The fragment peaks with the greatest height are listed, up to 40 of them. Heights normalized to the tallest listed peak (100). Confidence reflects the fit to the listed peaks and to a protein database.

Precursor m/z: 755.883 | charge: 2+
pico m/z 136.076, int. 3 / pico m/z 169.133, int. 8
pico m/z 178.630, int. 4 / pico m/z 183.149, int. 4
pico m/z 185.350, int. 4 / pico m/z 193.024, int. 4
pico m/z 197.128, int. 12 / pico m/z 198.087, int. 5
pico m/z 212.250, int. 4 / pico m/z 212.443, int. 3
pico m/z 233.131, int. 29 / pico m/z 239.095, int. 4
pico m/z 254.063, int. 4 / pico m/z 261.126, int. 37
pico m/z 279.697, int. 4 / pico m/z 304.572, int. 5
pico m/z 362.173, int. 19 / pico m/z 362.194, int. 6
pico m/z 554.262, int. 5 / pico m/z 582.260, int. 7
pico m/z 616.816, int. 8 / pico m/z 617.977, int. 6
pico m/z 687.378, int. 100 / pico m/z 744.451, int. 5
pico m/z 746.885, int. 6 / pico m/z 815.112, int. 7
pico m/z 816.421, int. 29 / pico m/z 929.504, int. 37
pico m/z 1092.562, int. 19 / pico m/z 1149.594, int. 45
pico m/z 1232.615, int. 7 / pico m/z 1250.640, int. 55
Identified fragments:
687.378,y(7)
816.421,y(8) +E
929.504,y(9) +L
1092.562,y(10) +Y
1149.594,y(11) +G
1250.640,y(12) +T
261.126,b(2) +M(ox)L
362.173,b(3) +T
582.260,b(5) +GY
1232.615,y(12)-18
616.816,y(12)-18^2
197.128,b(2)-64
233.131,a(2)
554.262,a(5)
136.076,Imm-Y
Assignment: M(ox)LTGYLEPSGGTIR
Reliability: highly likely
Formula: C65H107N17O22S | Monoisotopic mass: 1509.7497 Da | Intensity explained: 83% | Bonds covered: 6 of 13 | Organism: Candidatus Thiodictyon | Precursor neutral mass: 1509.751 Da

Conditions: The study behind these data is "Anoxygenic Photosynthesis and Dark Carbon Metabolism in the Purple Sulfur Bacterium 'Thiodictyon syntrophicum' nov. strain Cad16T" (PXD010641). The specimen is from Candidatus Thiodictyon syntrophicum str. Cad16. Experimental condition: strain: Cad16T; genome: GCA_002813775.1; material: cells from in situ dialysis bag culture; medium: autotrophic Pfennig's medium II; setting: Lake Cadagno chemocline, in situ. Digestion protease: trypsin. Acquisition details: instrument Q Exactive, fragmentation HCD.